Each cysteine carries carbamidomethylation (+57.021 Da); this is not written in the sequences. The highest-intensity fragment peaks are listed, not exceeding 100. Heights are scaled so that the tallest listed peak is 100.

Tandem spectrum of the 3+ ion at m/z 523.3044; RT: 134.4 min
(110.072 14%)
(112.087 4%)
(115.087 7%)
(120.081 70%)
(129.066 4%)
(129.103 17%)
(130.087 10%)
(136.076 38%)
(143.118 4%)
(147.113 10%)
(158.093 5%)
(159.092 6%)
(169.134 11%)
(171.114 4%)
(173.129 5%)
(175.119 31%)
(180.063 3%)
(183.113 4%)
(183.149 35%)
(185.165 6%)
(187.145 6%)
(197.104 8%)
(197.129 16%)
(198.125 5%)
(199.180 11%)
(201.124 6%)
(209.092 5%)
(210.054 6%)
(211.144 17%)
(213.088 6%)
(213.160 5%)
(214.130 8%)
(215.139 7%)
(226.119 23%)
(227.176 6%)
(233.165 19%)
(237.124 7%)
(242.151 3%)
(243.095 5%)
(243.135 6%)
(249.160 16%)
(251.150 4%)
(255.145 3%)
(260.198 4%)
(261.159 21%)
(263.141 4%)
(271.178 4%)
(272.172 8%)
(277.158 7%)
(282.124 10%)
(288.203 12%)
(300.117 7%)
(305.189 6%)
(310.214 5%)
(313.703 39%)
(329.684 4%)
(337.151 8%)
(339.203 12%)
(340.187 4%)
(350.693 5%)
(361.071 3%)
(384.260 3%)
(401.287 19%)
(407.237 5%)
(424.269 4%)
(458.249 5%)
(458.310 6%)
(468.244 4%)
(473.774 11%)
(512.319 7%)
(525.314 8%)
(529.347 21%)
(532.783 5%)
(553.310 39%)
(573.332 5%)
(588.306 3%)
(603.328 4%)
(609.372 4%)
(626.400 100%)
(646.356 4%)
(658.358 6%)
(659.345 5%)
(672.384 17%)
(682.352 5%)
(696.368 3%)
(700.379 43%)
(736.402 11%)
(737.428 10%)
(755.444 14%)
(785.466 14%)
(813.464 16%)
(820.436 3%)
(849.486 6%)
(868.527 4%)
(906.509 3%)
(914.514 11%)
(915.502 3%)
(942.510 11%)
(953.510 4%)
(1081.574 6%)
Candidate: GRPLEFLEPQILR [99%]
Elemental formula: C72H118N20O19
Calculated mass: 1566.8882 Da
Intensity explained: 65%
Bond coverage: 10 of 12
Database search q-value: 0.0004
Protein: Small ribosomal subunit protein uS9 (rps-16, Q22054)
Protein's organism: Caenorhabditis elegans
Order not fixed by the main ion series: G1-R2, P3-L4
Peak annotations:
* 112.087 = imm R-NH3
* 120.081 = imm F
* 158.093 = y1-NH3
* 175.119 = y1
* 183.149 = internal-PL-CO
* 197.104 = b2-NH3
* 198.125 = internal-PQ-CO
* 199.180 = internal-IL-CO
* 211.144 = internal-PL
* 214.130 = b2
* 215.139 = internal-LE-CO
* 226.119 = internal-PQ
* 227.176 = internal-IL
* 233.165 = internal-FL-CO
* 242.151 = internal-QI
* 243.135 = internal-LE
* 261.159 = internal-FL
* 271.178 = y2-NH3
* 277.158 = b5²⁺
* 288.203 = y2
* 305.189 = y5-NH3²⁺
* 313.703 = y5²⁺
* 339.203 = internal-PQI
* 340.187 = internal-PLE
* 350.693 = b6²⁺
* 384.260 = y3-NH3
* 401.287 = y3
* 407.237 = b7²⁺
* 424.269 = b4
* 468.244 = internal-LEPQ
* 512.319 = y4-NH3
* 525.314 = a5
* 529.347 = y4
* 553.310 = b5
* 609.372 = y5-NH3
* 626.400 = y5
* 672.384 = a6
* 700.379 = b6
* 737.428 = y6-H2O
* 755.444 = y6
* 785.466 = a7
* 813.464 = b7
* 868.527 = y7
* 914.514 = a8
* 942.510 = b8

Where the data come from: Species in the dataset: Caenorhabditis elegans and Homo sapiens. The digest was prepared with trypsin. Run on Q Exactive HF, fragmented with HCD.